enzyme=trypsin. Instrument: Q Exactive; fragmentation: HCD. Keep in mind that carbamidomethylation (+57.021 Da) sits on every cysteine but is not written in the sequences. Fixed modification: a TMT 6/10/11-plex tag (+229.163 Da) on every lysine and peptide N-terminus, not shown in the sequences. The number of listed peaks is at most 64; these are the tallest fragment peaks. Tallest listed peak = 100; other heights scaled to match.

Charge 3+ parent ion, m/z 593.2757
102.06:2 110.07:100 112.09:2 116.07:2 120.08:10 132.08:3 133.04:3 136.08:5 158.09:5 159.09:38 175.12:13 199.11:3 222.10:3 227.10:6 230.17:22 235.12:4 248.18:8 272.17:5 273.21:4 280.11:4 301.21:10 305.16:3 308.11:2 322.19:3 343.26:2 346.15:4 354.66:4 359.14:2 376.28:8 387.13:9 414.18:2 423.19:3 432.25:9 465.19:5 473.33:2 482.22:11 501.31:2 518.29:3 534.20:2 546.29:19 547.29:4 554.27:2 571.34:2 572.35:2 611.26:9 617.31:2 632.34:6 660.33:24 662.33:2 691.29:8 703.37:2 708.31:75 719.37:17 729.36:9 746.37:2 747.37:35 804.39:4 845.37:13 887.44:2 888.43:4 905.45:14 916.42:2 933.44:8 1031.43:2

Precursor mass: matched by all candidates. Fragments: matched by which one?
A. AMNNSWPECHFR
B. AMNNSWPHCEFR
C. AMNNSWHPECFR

Choose C, AMNNSWHPECFR.

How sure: 99%
Interpreted peaks: 175.12 = y1; 322.19 = y2; 482.22 = y3; 611.26 = y4; 708.31 = y5; 354.66 = y5 2+; 845.37 = y6; 423.19 = y6 2+; 301.21 = b1; 432.25 = b2; 546.29 = b3; 660.33 = b4; 747.37 = b5; 933.44 = b6; 158.09 = y1-NH3; 305.16 = y2-NH3; 465.19 = y3-NH3; 691.29 = y5-NH3; 346.15 = y5-NH3 2+; 414.18 = y6-H2O 2+; 729.36 = b5-H2O; 916.42 = b6-NH3; 273.21 = a1; 518.29 = a3; 632.34 = a4; 719.37 = a5; 905.45 = a6; 199.11 = int PE-CO; 227.10 = int PE; 235.12 = int HP; 280.11 = int CF-CO; 308.11 = int CF; 387.13 = int PEC; 534.20 = int PECF; 102.06 = E immonium; 110.07 = H immonium; 112.09 = R-NH3 immonium; 120.08 = F immonium; 133.04 = C(cam) immonium; 159.09 = W immonium; 230.17 = whole tag